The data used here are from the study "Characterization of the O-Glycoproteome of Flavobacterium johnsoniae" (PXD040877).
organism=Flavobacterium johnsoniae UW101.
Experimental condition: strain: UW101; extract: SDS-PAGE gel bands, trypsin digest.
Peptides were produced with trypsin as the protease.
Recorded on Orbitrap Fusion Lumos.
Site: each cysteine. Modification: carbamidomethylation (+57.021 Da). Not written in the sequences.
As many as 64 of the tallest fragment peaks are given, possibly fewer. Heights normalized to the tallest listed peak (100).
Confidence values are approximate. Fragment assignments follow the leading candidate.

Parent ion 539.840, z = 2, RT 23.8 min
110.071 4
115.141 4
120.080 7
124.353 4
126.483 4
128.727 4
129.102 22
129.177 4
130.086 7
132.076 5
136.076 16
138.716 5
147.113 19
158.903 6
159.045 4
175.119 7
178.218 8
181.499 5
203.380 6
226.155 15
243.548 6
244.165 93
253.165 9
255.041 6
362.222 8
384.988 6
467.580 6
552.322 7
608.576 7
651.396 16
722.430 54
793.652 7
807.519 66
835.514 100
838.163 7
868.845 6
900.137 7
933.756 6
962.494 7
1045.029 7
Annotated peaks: 147.113 y1 +K, 244.165 y2 +P, 552.322 b5, 651.396 b6 +V, 722.430 b7 +A, 835.514 b8 +L, 129.102 y1-18, 130.086 y1-17, 226.155 y2-18, 253.165 b2-17, 807.519 a8
Proposed peptides:
  IRPNAVALPK [secure]
Backbone bonds with an ion: 5 of 9
Organism: Flavobacterium johnsoniae
Order taken from the database: I1-A5